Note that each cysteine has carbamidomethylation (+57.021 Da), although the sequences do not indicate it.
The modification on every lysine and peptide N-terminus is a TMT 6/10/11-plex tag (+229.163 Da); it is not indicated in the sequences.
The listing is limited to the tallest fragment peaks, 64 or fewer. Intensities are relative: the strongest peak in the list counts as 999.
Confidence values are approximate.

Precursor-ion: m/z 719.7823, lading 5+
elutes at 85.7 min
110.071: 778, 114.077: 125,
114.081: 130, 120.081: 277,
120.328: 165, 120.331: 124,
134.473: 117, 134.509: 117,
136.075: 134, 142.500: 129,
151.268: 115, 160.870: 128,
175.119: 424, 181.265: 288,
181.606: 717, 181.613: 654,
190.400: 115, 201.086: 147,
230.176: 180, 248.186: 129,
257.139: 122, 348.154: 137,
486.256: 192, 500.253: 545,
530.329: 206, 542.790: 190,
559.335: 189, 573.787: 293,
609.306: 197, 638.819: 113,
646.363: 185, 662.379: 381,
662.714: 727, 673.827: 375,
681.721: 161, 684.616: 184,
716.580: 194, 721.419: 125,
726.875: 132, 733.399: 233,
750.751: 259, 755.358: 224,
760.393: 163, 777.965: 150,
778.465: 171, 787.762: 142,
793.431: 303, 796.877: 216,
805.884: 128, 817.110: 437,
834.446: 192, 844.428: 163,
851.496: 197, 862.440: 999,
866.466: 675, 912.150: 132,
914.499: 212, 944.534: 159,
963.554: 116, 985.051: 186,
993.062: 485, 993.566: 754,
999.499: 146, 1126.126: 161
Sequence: VTESSEHFAEYTPWFIKPGREDLIER
Estimated probability: 99%
Lower-ranked matches: n/a
Formula: C159[13C]8H250N38[15N]2O48
Theoretical neutral mass: 3593.8560 Da
Mass error: +5.3 ppm
From protein: Alpha-galactosidase (melA, P06720)
Protein positions: 262-287
Protein's organism: Escherichia coli
Measured neutral mass: 3593.875 Da
Cleavage: one end was not made by the enzyme
Interpreted peaks: 110.071 -> immonium H, 120.081 -> immonium F, 136.075 -> immonium Y, 175.119 -> y1, 201.086 -> int AE, 348.154 -> int FAE, 500.253 -> b7^2+, 530.329 -> y4, 542.790 -> y9^2+, 559.335 -> b3, 573.787 -> b8^2+, 609.306 -> b9^2+, 646.363 -> b4, 662.379 -> y14^3+, 662.714 -> y14^3+ 13C, 673.827 -> b10^2+, 721.419 -> y10^2+, 733.399 -> b5, 755.358 -> b11^2+, 777.965 -> y11^2+, 778.465 -> y11^2+ 13C, 793.431 -> y17^3+, 796.877 -> b12-18^2+, 805.884 -> b12^2+, 817.110 -> y18^3+, 834.446 -> a6, 844.428 -> b6-18, 851.496 -> y12^2+, 862.440 -> b6, 944.534 -> y13^2+, 993.062 -> y14^2+, 993.566 -> y14^2+ 13C, 999.499 -> b7

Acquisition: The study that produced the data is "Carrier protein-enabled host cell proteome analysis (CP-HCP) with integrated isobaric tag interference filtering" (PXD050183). Species of origin: Escherichia coli. Sample details: strain: DH5-alpha; material: cell lysate digest; medium: LB broth. Enzymatic digestion was performed using trypsin. Instrument: Orbitrap Fusion (fragmentation by HCD).